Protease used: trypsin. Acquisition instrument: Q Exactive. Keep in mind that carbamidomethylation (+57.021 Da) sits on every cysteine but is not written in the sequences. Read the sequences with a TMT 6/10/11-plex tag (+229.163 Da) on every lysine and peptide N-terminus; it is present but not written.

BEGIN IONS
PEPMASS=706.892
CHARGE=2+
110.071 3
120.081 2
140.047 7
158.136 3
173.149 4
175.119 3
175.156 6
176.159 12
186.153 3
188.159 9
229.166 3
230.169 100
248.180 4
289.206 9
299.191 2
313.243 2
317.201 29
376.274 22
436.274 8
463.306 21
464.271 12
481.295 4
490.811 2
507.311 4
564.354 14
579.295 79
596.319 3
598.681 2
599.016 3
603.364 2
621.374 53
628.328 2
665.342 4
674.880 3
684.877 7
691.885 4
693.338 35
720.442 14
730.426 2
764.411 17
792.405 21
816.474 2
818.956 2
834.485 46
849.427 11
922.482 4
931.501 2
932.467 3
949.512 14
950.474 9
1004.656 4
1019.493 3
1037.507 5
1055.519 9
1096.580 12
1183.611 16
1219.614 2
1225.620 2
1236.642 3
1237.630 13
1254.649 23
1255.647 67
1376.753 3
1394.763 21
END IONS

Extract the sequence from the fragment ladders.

Precursor m/z 706.892, charge 2+, neutral mass 1411.769 Da.

With water plus a proton (19.018) as the starting point, the y ladder from the C-terminus reads:
y1 376.274: +357.256 = K(+229.16)
y2 463.306: +87.032 = S
y3 564.354: +101.048 = T
y4 621.374: +57.020 = G
y5 720.442: +99.068 = V
y6 834.485: +114.043 = N
y7 949.512: +115.027 = D
y8 1096.580: +147.068 = F
Mass difference, last y ion to MH+: 316.20 = S with the terminal +229.16

The b-ion series, read from the N-terminus, with a start of 1.007 (one proton):
b1 317.201: +316.194 = S with the terminal +229.16
b2 464.271: +147.070 = F
b3 579.295: +115.024 = D
b4 693.338: +114.043 = N
b5 792.405: +99.067 = V
b6 849.427: +57.022 = G
b7 950.474: +101.047 = T
b8 1037.507: +87.033 = S
Gap from the last b ion to MH+ - H2O: 357.26 = K(+229.16)

For the matched peptide, SFDNVGTSK, the calculated mass is 1411.771 Da.

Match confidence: very strong
Assigned peaks:
- y_1, 376.27
- y_2, 463.31
- y_3, 564.35
- y_4, 621.37
- y_5, 720.44
- y_6, 834.49
- y_7, 949.51
- y_8, 1096.58
- b_1, 317.20
- b_2, 464.27
- b_3, 579.30
- b_4, 693.34
- b_5, 792.41
- b_6, 849.43
- b_7, 950.47
- b_8, 1037.51
- y_4-H2O, 603.36
- y_6-H2O, 816.47
- y_7-H2O, 931.50
- b_7-H2O, 932.47
- b_8-H2O, 1019.49
- a_1, 289.21
- a_2, 436.27
- a_4, 665.34
- a_5, 764.41
- a_7, 922.48
- imm(F), 120.08
- tag ion, 230.17